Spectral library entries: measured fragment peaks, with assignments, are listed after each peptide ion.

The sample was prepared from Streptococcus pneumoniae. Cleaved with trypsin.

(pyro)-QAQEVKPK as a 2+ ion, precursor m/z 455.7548
110.279 <5.0> 125.004 <7.2> 126.055 <8.7> 127.107 <6.2>
129.102 <45.4> [y1-18] 130.086 <6.4> [y1-17] 135.480 <5.8> 138.055 <17.1>
155.082 <31.0> [a2] 160.277 <6.0> 178.234 <14.1> 183.076 <24.5> [b2]
196.571 <7.0> 200.103 <10.4> [AQ internal] 226.155 <26.2> [y2-18] 241.082 <13.9>
244.166 <100.0> [y2] 255.419 <6.3> 258.109 <19.4> [QE internal] 280.052 <8.4>
310.771 <8.2> 311.136 <57.1> [b3] 325.101 <14.8> 327.999 <8.3>
346.709 <8.0> 354.249 <11.0> [y3-18] 355.716 <19.3> [y6-18^2] 356.208 <22.0> [y6-17^2]
372.261 <49.0> [y3] 409.635 <8.1> 440.179 <35.7> [b4] 447.242 <9.1> [parent-17^2]
471.329 <24.8> [y4] 574.538 <9.6> 582.363 <12.2> [y5-18] 600.374 <29.6> [y5]
697.804 <8.1> 711.410 <14.3> [y6-17] 724.356 <10.2> 726.339 <12.6>
ID confidence: 99%